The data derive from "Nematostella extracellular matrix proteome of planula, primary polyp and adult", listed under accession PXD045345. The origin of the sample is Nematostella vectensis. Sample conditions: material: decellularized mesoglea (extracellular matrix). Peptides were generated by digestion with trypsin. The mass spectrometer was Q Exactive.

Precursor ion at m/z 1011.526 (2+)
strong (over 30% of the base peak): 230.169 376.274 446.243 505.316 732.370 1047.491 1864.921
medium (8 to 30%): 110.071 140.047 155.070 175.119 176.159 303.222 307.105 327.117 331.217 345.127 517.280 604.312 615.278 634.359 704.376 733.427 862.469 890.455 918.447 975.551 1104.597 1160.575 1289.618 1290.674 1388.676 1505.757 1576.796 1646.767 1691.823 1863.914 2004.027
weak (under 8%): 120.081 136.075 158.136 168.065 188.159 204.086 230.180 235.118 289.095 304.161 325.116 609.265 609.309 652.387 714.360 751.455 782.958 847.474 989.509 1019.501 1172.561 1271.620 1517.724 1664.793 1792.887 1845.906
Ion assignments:
m/z 376.274: y1
m/z 505.316: y2
m/z 634.359: y3
m/z 733.427: y4
m/z 862.469: y5
m/z 975.551: y6
m/z 1104.597: y7
m/z 1290.674: y8
m/z 1505.757: y10
m/z 1576.796: y11
m/z 1691.823: y12
m/z 331.217: b1
m/z 446.243: b2
m/z 517.280: b3
m/z 604.312: b4
m/z 732.370: b5
m/z 918.447: b6
m/z 1047.491: b7
m/z 1160.575: b8
m/z 1289.618: b9
m/z 1388.676: b10
m/z 1517.724: b11
m/z 1646.767: b12
m/z 714.360: b5-H2O
m/z 303.222: a1
m/z 704.376: a5
m/z 890.455: a6
m/z 1019.501: a7
m/z 230.169: tag ion
ID: (+229.16)-TDASQWEIEVEEK(+229.16) (prob. 99%)
PTMs: a TMT 6/10/11-plex tag on the N-terminus and a TMT 6/10/11-plex tag on K13; Bond coverage: 12 of 12; From protein: Tropomyosin (NEMVEDRAFT_v1g109978, A7S9G3); Position in protein: 170-182; Protein's organism: Nematostella vectensis; Precursor neutral mass: 2021.037 Da